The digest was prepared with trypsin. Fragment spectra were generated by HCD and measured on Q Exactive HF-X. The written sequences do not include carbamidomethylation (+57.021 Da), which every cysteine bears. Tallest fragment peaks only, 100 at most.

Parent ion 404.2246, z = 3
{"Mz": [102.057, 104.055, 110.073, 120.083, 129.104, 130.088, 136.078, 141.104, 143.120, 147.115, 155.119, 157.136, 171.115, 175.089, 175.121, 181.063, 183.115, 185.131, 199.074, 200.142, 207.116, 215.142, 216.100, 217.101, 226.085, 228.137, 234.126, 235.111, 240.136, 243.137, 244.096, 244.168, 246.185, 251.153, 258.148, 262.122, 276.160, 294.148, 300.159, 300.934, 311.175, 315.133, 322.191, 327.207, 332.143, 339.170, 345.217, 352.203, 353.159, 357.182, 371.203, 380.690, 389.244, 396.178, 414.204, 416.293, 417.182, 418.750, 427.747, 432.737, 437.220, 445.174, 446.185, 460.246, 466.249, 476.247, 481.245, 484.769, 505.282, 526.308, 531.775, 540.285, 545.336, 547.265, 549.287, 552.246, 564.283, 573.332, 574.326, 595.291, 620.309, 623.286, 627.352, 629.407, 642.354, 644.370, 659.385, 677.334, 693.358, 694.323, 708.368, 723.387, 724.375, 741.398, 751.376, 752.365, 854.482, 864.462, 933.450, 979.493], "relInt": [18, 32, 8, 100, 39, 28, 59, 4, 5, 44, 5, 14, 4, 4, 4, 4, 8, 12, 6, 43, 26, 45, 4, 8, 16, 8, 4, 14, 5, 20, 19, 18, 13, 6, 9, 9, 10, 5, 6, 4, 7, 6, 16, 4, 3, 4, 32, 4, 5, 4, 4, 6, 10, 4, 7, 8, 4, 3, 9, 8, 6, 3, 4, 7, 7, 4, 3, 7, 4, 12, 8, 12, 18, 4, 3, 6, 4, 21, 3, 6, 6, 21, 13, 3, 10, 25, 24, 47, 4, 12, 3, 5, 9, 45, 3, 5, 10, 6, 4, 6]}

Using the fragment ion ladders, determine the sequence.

At charge 3+, a precursor m/z of 404.2246 gives a neutral mass of 1209.652 Da.

y series (read from the C-terminus; start 19.018, water plus a proton):
y1 147.115: +128.097 = K
y2 276.160: +129.045 = E
y3 389.244: +113.084 = L/I
y4 526.308: +137.064 = H
y5 627.352: +101.044 = T
y6 741.398: +114.046 = N
y7 854.482: +113.084 = L/I
From: last y ion; to: whole peptide (MH+); difference: 356.18 = a gap (residues unknown)

The b series goes from the N-terminus, and its starting value is a proton (1.007):
b2 243.137: +242.130 = a gap, perhaps E + L/I, or K + N
b3 357.182: +114.045 = N

The steps fix [gap 242.130]NLNTHLEK, where a mass stands for residues that they leave open. Any L could be I.

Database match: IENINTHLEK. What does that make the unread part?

242.130 Da is IE, whose residues add up to 242.127.
Whole peptide: calculated 1209.635 Da, measured 1209.652.

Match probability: 0.99
Explained peaks: imm. E (102.057), imm. H (110.073), y1-18 (129.104), y1-17 (130.088), y1 (147.115), a2 (215.142), b2 (243.137), y2-18 (258.148), y2 (276.160), b3-18 (339.170), THL internal (352.203), NTH internal (353.159), b3 (357.182), y6^2 (371.203), y3 (389.244), y7^2 (427.747), INTH internal (466.249), THLE internal (481.245), y8^2 (484.769), y4 (526.308), y9-18^2 (540.285), y9^2 (549.287), y5 (627.352), y6-18 (723.387), y6-17 (724.375), y6 (741.398), y7 (854.482)